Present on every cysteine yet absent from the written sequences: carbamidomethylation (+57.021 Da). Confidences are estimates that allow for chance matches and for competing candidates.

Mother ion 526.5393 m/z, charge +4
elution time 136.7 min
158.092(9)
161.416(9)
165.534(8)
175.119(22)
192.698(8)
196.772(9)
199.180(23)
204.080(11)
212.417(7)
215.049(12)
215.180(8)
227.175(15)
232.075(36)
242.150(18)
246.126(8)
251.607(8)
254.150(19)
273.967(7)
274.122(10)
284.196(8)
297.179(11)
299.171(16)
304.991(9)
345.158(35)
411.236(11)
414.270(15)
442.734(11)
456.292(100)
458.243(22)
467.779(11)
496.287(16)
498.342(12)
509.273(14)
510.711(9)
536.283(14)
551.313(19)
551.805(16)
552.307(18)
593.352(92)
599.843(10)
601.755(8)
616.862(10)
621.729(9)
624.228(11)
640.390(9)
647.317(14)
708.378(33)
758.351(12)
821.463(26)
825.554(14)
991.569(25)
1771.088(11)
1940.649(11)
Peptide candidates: {"ACLLQDGLLQGLLDHPALR": "99%"}
Calculated mass: 2102.1306 Da; Matched intensity: 70%; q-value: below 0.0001; Measured neutral mass: 2102.128 Da
Assigned peaks:
| m/z | ion |
|---|---|
| 456.292 | y4 |
| 593.352 | y5 |
| 232.075 | b2 |
| 345.158 | b3 |
| 708.378 | y6 |
| 821.463 | y7 |
| 991.569 | y9 |
| 199.180 | int(LL-28) |
| 175.119 | y1 |
| 458.243 | b4 |
| 551.313 | y10-18^2 |
| 552.307 | y10-17^2 13C |
| 242.150 | int(LQ) |
| 496.287 | y9^2 |
| 299.171 | int(LQG) |
| 551.805 | y10-17^2 |
| 227.175 | int(LL) |
| 758.351 | b7 |
| 204.080 | a2 |
| 297.179 | y5^2 |
| 467.779 | y8^2 |
| 411.236 | y7^2 |
| 616.862 | y11^2 |
| 274.122 | int(CL) |
| 158.092 | y1-17 |
| 246.126 | int(CL-28) |
| 284.196 | int(GLL) |

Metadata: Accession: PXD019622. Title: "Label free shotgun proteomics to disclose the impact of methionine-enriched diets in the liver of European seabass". Sample origin: Dicentrarchus labrax. Recorded for this sample: material: liver; time: 85 days of feeding. The protease here was trypsin. Acquisition instrument: Q Exactive.